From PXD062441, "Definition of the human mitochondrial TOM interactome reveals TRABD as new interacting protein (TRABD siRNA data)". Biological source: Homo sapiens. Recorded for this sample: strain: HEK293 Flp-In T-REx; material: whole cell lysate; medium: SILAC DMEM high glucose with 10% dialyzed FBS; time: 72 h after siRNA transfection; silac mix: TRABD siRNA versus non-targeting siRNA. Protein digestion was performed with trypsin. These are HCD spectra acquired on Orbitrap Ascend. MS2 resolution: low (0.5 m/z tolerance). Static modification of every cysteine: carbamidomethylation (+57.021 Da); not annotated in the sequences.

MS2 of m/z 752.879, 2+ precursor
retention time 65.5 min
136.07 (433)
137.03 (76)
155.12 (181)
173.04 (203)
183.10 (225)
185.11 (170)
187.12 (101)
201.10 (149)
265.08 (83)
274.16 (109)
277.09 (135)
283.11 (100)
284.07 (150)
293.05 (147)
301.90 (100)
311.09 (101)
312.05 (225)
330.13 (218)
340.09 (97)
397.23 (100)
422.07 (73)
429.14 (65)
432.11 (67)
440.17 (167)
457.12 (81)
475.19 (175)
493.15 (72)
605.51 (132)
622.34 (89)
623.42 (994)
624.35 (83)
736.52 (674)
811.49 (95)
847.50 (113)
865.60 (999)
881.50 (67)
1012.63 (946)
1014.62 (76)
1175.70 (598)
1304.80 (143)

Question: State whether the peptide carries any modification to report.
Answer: Reportable modification: yes; a heavy SILAC label on R12.

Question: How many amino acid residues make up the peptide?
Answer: Residue count: 12.

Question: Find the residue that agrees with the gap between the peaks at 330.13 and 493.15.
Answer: Difference 163.02, in line with tyrosine (Y) (residue mass 163.06).

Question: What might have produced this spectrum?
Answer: EAEYFELPELVR[+10.0083]
Est. probability: 99%

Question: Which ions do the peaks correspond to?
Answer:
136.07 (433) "Y immonium"
137.03 (76) "n/a"
155.12 (181) "n/a"
173.04 (203) "a2"
183.10 (225) "b2-H2O"
185.11 (170) "y1"
187.12 (101) "n/a"
201.10 (149) "b2"
265.08 (83) "n/a"
274.16 (109) "n/a"
277.09 (135) "n/a"
283.11 (100) "n/a"
284.07 (150) "n/a"
293.05 (147) "n/a"
301.90 (100) "n/a"
311.09 (101) "n/a"
312.05 (225) "b3-H2O"
330.13 (218) "b3"
340.09 (97) "n/a"
397.23 (100) "y3"
422.07 (73) "n/a"
429.14 (65) "n/a"
432.11 (67) "n/a"
440.17 (167) "n/a"
457.12 (81) "n/a"
475.19 (175) "b4-H2O"
493.15 (72) "b4"
605.51 (132) "y5-H2O"
622.34 (89) "b5-H2O"
623.42 (994) "y5"
624.35 (83) "y5 isotope"
736.52 (674) "y6"
811.49 (95) "n/a"
847.50 (113) "y7-H2O"
865.60 (999) "y7"
881.50 (67) "n/a"
1012.63 (946) "y8"
1014.62 (76) "n/a"
1175.70 (598) "y9"
1304.80 (143) "y10"

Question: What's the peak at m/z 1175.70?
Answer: m/z 1175.70 is identified as y9, representing the last 9 residues (YFELPELVR), charge 1+.

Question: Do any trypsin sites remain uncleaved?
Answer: There are none.